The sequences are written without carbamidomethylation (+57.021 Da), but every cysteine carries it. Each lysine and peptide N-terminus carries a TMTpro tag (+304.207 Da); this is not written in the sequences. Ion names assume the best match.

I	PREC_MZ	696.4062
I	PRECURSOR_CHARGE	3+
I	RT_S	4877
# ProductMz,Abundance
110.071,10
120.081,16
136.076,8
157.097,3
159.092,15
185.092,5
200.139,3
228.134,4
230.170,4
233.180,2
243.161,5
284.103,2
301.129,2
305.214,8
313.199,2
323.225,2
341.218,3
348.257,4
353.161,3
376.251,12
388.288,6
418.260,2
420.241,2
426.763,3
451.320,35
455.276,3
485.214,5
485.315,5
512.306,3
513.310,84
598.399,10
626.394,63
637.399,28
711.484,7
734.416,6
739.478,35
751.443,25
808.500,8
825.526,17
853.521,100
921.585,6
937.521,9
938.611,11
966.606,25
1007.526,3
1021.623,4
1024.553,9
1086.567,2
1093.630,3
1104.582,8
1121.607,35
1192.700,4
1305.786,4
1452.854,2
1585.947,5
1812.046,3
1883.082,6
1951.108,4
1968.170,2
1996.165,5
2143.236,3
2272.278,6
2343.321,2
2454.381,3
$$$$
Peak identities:
* 110.071 = Imm-H
* 157.097 = int PS-CO
* 159.092 = Imm-W
* 185.092 = int PS
* 200.139 = int LN-CO
* 228.134 = int LN
* 301.129 = int WN
* 305.214 = intact tag
* 341.218 = int LLN
* 348.257 = a1
* 376.251 = b1
* 418.260 = b5-H2O++
* 451.320 = y1
* 485.214 = int PSWN
* 485.315 = a2
* 513.310 = b2
* 598.399 = a3
* 626.394 = b3
* 637.399 = y2
* 711.484 = a4
* 734.416 = y3-NH3
* 739.478 = b4
* 751.443 = y3
* 825.526 = a5
* 853.521 = b5
* 937.521 = y4
* 938.611 = a6
* 966.606 = b6
* 1007.526 = y5-NH3
* 1024.553 = y5
* 1104.582 = y6-NH3
* 1121.607 = y6
Proposed sequence: AHLLNIPSWNWK - near certain
PTMs: only the fixed ones; Elemental formula: C87[13C]14H153N21[15N]4O22; Calculated mass: 2086.1973 Da; Bonds covered: 11 of 11; Species: Rattus norvegicus

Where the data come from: The sample originates from Rattus norvegicus. Experimental condition: material: hippocampus; time: aged (70 weeks old at start); tmt mix: ethanol gavage and water gavage rats; fraction: 2. The enzyme used for digestion was trypsin. Recorded on Q Exactive HF.